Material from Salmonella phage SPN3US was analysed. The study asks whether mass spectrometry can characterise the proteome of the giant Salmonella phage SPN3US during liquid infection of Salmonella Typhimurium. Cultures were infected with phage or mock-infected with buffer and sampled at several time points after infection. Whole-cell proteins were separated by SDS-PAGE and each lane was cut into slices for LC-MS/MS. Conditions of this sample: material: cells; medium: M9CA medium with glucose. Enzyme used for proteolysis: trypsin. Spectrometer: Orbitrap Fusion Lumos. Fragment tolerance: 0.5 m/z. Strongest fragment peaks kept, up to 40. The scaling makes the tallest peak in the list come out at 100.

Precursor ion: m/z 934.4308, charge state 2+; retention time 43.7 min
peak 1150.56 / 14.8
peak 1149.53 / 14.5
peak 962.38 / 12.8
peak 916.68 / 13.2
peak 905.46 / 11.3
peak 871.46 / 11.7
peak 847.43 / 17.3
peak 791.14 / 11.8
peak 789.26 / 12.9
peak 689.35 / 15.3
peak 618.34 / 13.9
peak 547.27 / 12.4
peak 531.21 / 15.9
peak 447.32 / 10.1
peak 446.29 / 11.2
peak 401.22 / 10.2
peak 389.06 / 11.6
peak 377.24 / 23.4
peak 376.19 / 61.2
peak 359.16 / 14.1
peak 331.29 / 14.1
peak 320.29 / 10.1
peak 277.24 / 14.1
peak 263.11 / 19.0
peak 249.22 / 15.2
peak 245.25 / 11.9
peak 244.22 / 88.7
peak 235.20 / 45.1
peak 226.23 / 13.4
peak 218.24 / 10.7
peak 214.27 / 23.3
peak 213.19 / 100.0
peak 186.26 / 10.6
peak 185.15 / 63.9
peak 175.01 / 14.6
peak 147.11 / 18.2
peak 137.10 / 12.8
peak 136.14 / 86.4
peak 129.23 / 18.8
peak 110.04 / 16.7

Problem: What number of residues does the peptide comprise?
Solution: 19 amino acid residues.

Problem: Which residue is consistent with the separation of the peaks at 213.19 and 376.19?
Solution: The step is 163.00; tyrosine (Y) has residue mass 163.06 and matches it.

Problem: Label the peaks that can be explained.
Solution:
m/z 147.11: y_1
m/z 244.22: y_2
m/z 359.16: y_3
m/z 531.21: y_5
m/z 618.34: y_6
m/z 689.35: y_7
m/z 847.43: y_9
m/z 962.38: y_10
m/z 213.19: b_2
m/z 376.19: b_3
m/z 129.23: y_1-H2O
m/z 226.23: y_2-H2O
m/z 185.15: a_2
m/z 136.14: immonium Y

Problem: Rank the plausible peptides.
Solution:
- VLYVGSTADDGTASGDDPK (confidence 99%)

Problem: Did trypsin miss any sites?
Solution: The peptide contains none.